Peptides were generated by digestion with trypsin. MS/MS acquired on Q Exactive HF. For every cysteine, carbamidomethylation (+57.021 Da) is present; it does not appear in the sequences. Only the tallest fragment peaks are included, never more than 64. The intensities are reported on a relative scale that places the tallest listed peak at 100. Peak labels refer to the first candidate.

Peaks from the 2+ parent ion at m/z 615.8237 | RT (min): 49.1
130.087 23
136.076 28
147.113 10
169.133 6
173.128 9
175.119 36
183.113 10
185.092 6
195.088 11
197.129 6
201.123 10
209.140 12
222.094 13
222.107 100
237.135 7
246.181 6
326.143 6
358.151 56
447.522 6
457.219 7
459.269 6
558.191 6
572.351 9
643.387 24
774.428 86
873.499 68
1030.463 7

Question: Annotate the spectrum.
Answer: y1 +R 175.119, y4 +VGQ 459.269, y5 +L 572.351, y6 +A 643.387, y7 +M 774.428, y8 +V 873.499, b3 +YGH 358.151, b4 +V 457.219, internal GH 195.088, internal HV-CO 209.140, internal HV 237.135, Imm-Y 136.076

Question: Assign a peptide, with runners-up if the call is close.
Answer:
1. YGHVMALVGQR [99%]

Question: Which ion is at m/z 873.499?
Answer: It is y8 at m/z 873.499: the last 8 residues (VMALVGQR), charge 1+.

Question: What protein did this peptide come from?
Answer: Serine/threonine-protein phosphatase (KK1_039652, A0A151R954), residues 227 to 237; it is shared, with other genes numbering 1.

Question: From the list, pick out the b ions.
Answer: b3 and b4.